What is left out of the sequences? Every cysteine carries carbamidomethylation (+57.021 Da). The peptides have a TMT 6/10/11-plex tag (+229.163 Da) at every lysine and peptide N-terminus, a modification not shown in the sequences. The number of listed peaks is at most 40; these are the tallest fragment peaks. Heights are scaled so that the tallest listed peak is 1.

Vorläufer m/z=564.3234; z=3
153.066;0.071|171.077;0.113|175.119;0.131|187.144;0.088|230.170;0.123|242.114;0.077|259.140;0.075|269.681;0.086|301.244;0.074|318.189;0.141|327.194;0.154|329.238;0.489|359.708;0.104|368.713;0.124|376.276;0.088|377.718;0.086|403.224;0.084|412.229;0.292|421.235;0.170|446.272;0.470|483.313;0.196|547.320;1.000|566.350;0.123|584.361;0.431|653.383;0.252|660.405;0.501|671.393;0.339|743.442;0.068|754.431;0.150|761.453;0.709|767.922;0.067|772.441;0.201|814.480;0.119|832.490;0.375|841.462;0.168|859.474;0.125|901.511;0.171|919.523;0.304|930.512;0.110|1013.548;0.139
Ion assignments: 175.119 is y1+ +R, 446.272 is y4+ +GLT, 547.320 is y5+ +T, 660.405 is y6+ +L, 761.453 is y7+ +T, 832.490 is y8+ +A, 919.523 is y9+ +S, 329.238 is b1+ +V, 483.313 is b3+ +PG, 584.361 is b4+ +T, 671.393 is b5+ +S, 772.441 is b6+ +T, 859.474 is b7+ +S, 930.512 is b8+ +A, 259.140 is y2-NH3+, 743.442 is y7-H2O+, 814.480 is y8-H2O+, 901.511 is y9-H2O+, 566.350 is b4-H2O+, 653.383 is b5-H2O+, 754.431 is b6-H2O+, 841.462 is b7-H2O+, 1013.548 is b9-H2O+, 301.244 is a1+, 230.170 is tag ion
ID: VPGTSTSATLTGLTR (confidence 99%)
Modifications: only the fixed ones; Monoisotopic mass: 1689.9464 Da; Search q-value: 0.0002; From protein: Fibronectin (FN1, P02751); Position in protein: 2241-2255; Taxon: Homo sapiens; Precursor neutral mass: 1689.948 Da; Stretches of unproven order: P2-G3, G12-T14

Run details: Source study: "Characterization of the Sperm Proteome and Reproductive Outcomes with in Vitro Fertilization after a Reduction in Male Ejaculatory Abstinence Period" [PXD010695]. Material from Homo sapiens was analysed. The sample: material: sperm from semen; clinical group: normal. Digestion protease: trypsin. The measurements used Orbitrap Fusion as the mass spectrometer and HCD for fragmentation.